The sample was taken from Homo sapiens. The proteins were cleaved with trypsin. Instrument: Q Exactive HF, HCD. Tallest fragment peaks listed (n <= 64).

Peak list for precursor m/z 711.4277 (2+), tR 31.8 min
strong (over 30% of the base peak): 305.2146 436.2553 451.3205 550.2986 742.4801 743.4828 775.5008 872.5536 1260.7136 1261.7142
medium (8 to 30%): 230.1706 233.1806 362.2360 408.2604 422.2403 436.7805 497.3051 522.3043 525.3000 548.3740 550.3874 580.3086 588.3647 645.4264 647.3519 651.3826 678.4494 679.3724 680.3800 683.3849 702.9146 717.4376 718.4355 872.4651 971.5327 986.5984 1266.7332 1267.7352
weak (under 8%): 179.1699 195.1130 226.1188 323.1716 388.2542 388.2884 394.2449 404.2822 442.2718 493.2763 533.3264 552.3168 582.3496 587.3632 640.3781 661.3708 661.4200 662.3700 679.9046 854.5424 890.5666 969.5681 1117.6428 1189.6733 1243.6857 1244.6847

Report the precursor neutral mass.
Applying (m/z − 1.00728) × 2 yields 1420.841 Da.

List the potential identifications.
(tmtpro)-MNPPQVK(tmtpro)
Est. probability: 99%

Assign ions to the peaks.
195.1130: int(PP); 226.1188: int(PQ); 305.2146: cleaved tag; 323.1716: int(PPQ); 388.2542: y_4^2; 408.2604: a_1; 422.2403: int(PPQV); 436.2553: b_1; 436.7805: y_5^2; 451.3205: y_1; 522.3043: a_2; 550.2986: b_2; 550.3874: y_2; 647.3519: b_3; 661.4200: y_3-NH3; 678.4494: y_3; 702.9146: prec-NH3^2; 775.5008: y_4; 872.4651: b_5; 872.5536: y_5; 969.5681: y_6-NH3; 971.5327: b_6; 986.5984: y_6